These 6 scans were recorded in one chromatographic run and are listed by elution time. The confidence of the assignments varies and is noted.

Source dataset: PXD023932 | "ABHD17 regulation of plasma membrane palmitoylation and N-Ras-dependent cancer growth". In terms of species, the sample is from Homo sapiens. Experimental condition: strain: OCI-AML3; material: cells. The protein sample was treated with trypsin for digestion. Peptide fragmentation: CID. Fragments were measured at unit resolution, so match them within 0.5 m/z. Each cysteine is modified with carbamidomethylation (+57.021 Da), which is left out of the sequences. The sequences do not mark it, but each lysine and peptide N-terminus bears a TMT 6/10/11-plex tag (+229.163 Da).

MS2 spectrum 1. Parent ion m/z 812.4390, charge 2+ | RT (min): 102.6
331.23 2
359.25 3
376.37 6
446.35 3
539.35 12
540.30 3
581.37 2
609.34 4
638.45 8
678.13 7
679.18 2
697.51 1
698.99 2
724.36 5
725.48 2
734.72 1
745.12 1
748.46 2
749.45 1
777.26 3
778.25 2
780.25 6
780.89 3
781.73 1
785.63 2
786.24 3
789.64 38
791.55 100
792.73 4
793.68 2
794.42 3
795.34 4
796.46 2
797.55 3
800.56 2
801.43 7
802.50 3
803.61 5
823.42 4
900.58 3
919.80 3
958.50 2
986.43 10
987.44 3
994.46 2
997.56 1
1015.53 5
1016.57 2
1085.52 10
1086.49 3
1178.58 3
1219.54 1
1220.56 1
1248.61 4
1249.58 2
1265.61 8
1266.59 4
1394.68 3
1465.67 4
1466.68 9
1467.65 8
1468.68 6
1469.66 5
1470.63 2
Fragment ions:
376.37: y1
539.35: y2
638.45: y3
801.43: y4
900.58: y5
1015.53: y6
1178.58: y7
1265.61: y8
446.35: b2
609.34: b3
724.36: b4
823.42: b5
986.43: b6
1085.52: b7
997.56: y6-H2O
331.23: a1
581.37: a3
958.50: a6
803.61: prec-H2O++
540.30: y2 13C
725.48: b4 13C
802.50: y4 13C
987.44: b6 13C
1016.57: y6 13C
1086.49: b7 13C
1266.59: y8 13C
First choice: ESYS[Formyl]VYVYK (good, 90%)
Modifications: formylation on S4 | Monoisotopic mass: 1622.8598 Da | Share of listed intensity explained: 32% | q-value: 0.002

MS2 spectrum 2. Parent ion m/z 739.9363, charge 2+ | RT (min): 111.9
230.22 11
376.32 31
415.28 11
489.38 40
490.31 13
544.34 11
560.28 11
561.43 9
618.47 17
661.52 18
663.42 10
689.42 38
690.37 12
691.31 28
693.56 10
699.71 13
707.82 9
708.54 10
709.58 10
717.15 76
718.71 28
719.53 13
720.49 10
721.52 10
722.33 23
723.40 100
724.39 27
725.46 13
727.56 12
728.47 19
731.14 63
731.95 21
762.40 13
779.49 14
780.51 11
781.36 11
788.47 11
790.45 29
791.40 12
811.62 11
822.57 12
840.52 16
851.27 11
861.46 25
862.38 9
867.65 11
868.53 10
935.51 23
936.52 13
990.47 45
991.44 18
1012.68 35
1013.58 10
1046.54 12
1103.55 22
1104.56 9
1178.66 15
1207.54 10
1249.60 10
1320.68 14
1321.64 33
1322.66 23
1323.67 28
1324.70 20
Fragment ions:
376.32: y1
489.38: y2
618.47: y3
689.42: y4
788.47: y5
935.51: y6
1178.66: y8
415.28: b2
544.34: b3
691.31: b4
790.45: b5
861.46: b6
990.47: b7
1103.55: b8
762.40: a5
731.14: prec-H2O++
490.31: y2 13C
690.37: y4 13C
791.40: b5 13C
862.38: b6 13C
936.52: y6 13C
991.44: b7 13C
1104.56: b8 13C
First choice: ANT[Formyl]FVAELK (good, 90%)
Modifications: formylation on T3 | Monoisotopic mass: 1477.8546 Da | Share of listed intensity explained: 40% | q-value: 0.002 | Protein: Malate dehydrogenase, mitochondrial (MDH2, P40926)

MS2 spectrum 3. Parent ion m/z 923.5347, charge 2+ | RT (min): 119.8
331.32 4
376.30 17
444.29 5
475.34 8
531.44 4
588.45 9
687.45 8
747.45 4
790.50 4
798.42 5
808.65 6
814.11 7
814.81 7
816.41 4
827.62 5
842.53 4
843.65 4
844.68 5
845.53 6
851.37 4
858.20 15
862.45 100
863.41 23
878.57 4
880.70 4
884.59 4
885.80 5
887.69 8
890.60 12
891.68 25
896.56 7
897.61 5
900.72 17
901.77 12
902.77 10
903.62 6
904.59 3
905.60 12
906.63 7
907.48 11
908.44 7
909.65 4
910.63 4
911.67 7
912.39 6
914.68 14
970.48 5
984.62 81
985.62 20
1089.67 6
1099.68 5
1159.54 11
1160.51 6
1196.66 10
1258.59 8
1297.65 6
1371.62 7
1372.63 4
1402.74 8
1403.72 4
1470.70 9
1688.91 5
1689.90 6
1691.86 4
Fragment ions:
376.30: y1
475.34: y2
588.45: y3
687.45: y4
816.41: y5
887.69: y6
984.62: y7
1099.68: y8
1402.74: y11
331.32: b1
444.29: b2
531.44: b3
747.45: b5
862.45: b6
1159.54: b9
1258.59: b10
1371.62: b11
1470.70: b12
798.42: y5-H2O
1196.66: y9-H2O
1297.65: y10-H2O
914.68: prec-H2O++
863.41: b6 13C
985.62: y7 13C
1160.51: b9 13C
1372.63: b11 13C
1403.72: y11 13C
First choice: TISTS[Formyl]DPAEVLVK (tentative, 60%) or TIST[Formyl]SDPAEVLVK (speculative, 20%) or TIS[Formyl]TSDPAEVLVK (speculative, 5%)
Localization is not certain.
Protein: Protein LYRIC (MTDH, Q86UE4)

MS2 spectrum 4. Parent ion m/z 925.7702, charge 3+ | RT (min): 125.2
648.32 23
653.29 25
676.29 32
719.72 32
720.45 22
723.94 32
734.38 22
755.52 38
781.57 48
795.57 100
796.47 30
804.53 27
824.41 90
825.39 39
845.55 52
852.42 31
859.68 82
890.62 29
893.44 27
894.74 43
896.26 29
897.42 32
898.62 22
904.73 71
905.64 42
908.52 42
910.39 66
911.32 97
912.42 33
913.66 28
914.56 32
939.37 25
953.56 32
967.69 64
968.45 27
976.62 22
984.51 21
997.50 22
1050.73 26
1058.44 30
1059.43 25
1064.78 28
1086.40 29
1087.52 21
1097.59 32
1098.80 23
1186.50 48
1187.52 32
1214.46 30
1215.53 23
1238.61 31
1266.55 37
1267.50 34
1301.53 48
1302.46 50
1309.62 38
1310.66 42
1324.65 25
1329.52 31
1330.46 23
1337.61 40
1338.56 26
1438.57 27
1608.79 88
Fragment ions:
824.41: y8
911.32: y9
1058.44: y10
1186.50: y11
1301.53: y12
1438.57: y13
719.72: y13++
755.52: y14++
676.29: y18+++
1064.78: y19++
648.32: b4
896.26: b6
1266.55: b9
1337.61: b10
795.57: b12++
859.68: b13++
976.62: b15++
893.44: y9-H2O
825.39: y8 13C
912.42: y9 13C
1059.43: y10 13C
1187.52: y11 13C
1267.50: b9 13C
1338.56: b10 13C
First choice: AMTDTFT[Formyl]LQAHDQFSPFSSSSGR (speculative, 15%) or AMT[Formyl]DTFTLQAHDQFSPFSSSSGR (speculative, 5%) or AMTDT[Formyl]FTLQAHDQFSPFSSSSGR (speculative, 5%)
Localization is not certain.

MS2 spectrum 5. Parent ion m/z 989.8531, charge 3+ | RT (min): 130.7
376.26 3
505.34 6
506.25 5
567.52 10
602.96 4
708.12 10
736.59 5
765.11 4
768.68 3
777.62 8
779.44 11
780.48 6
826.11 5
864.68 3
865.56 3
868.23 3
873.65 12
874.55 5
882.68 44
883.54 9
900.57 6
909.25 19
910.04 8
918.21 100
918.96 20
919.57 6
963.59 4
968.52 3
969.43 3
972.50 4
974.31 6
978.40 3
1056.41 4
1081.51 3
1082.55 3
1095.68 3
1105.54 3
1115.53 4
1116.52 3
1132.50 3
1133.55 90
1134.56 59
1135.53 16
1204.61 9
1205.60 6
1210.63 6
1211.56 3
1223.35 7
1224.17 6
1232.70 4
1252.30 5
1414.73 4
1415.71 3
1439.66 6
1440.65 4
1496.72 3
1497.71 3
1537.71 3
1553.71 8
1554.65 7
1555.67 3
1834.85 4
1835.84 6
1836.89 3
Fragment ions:
376.26: y1
505.34: y2
1133.55: y8
567.52: y8++
1204.61: y9
602.96: y9++
1414.73: y11
708.12: y11++
736.59: y12++
765.11: y13++
779.44: b5
1081.51: b8
1210.63: b9
1439.66: b11
1496.72: b12
1553.71: b13
826.11: b14++
882.68: b15++
1834.85: b16
918.21: b16++
1115.53: y8-H2O
873.65: b15-H2O++
909.25: b16-H2O++
780.48: b5 13C
1134.56: y8 13C
1205.60: y9 13C
1211.56: b9 13C
1415.71: y11 13C
1440.65: b11 13C
1554.65: b13 13C
First choice: YLSSVSSQETQGGPLAPMTGT[Formyl]IEK (speculative, 35%)

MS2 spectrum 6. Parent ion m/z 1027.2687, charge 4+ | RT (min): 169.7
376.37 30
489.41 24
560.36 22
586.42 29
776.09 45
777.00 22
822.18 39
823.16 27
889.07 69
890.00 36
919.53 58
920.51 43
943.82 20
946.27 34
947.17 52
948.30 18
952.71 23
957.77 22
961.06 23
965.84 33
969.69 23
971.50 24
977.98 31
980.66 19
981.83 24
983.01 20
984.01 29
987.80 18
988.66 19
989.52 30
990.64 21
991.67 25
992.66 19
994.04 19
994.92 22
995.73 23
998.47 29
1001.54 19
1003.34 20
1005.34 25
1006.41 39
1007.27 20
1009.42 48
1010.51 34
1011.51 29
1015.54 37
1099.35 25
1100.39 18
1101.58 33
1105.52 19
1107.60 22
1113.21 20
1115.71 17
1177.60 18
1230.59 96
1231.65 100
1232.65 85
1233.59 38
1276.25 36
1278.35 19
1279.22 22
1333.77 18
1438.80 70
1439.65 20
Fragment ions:
376.37: y1
489.41: y2
560.36: y3
919.53: y6
1105.52: y8
776.09: y12++
889.07: y14++
586.42: b3
1101.58: b8
1230.59: b9
1107.60: b18++
1278.35: b21++
920.51: y6 13C
First choice: GWIPASFLEPLDSPDETEDPEPNYAGEPYVAIK at M+1 (good, 90%)
Modifications: only the fixed ones | Monoisotopic mass: 4104.0298 Da | Share of listed intensity explained: 25% | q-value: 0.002